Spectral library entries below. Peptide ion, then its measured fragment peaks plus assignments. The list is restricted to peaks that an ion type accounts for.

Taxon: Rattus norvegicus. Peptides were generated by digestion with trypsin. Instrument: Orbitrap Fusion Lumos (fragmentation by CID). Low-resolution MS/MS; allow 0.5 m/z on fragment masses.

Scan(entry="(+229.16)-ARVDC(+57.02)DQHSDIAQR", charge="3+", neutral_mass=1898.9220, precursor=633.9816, peaks={
    336.17: (44, "b4++"),
    416.27: (5, "b5++"),
    473.80: (100, "b6++"),
    477.85: (4, "y8++"),
    487.28: (40, "y4"),
    488.34: (5, "y4 isotope"),
    537.83: (6, "b7++"),
    576.30: (9, "b13+++"),
    584.38: (4, "y5-H2O"),
    606.48: (12, "b8++ or y10-H2O++"),
    628.14: (38, "p-H2O+++"),
    689.34: (16, "y6"),
    707.35: (74, "b10++"),
    763.79: (7, "b11++"),
    799.31: (7, "b12++"),
    826.36: (5, "y7"),
    863.66: (14, "b13++"),
    936.45: (5, "y8-H2O"),
    937.47: (9, "y8-NH3"),
    946.38: (14, "b6"),
    947.26: (3, "b6 isotope"),
    954.48: (27, "y8"),
    955.44: (7, "y8 isotope"),
    1074.56: (5, "b7"),
    1229.54: (12, "y10"),
    1230.55: (3, "y10 isotope")
})
Estimated probability: 99%

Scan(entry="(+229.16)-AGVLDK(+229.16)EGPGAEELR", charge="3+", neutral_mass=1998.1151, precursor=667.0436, peaks={
    288.22: (43, "y2"),
    301.18: (4, "b1"),
    358.22: (4, "b2"),
    417.26: (9, "y3"),
    429.21: (10, "a3"),
    457.20: (11, "b3"),
    521.74: (11, "b6++"),
    570.37: (7, "b4"),
    586.55: (67, "b7++"),
    615.08: (31, "b8++"),
    648.99: (7, "y10-H2O++"),
    657.77: (69, "y10++"),
    661.19: (15, "p-H2O+++"),
    685.38: (69, "b5"),
    686.37: (22, "b5 isotope"),
    691.98: (11, "b10++"),
    715.70: (7, "y11++"),
    718.52: (3, "b11-H2O++"),
    727.57: (20, "b11++"),
    771.59: (11, "y7"),
    772.33: (10, "y12++"),
    792.21: (56, "b12++"),
    811.47: (3, "y8-NH3"),
    828.43: (29, "y8"),
    829.41: (11, "y8 isotope"),
    847.66: (5, "b13-H2O++"),
    850.13: (18, "y14++"),
    856.42: (100, "b13++"),
    912.84: (21, "b14++"),
    957.46: (4, "y9")
})
Estimated probability: 99%

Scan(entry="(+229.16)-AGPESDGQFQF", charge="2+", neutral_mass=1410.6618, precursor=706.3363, peaks={
    276.09: (30, "y2-H2O"),
    294.20: (10, "y2"),
    301.23: (4, "b1"),
    424.19: (9, "y3-NH3"),
    441.25: (25, "y3"),
    569.27: (76, "y4"),
    584.32: (20, "b4"),
    608.27: (4, "y5-H2O"),
    626.16: (11, "y5"),
    697.37: (52, "p-H2O++"),
    741.29: (5, "y6"),
    786.37: (10, "b6"),
    828.43: (11, "y7"),
    843.38: (7, "b7"),
    971.50: (100, "b8"),
    972.44: (4, "b8 isotope"),
    1118.56: (46, "b9")
})
Estimated probability: 99%

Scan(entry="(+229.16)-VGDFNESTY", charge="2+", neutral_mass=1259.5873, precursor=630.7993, peaks={
    283.11: (8, "y2"),
    370.16: (4, "y3"),
    621.83: (100, "p-H2O++"),
    742.36: (4, "y6-H2O"),
    762.34: (5, "b5"),
    891.42: (23, "b6"),
    960.46: (5, "b7-H2O"),
    978.42: (23, "b7"),
    1079.55: (25, "b8")
})
Estimated probability: 98%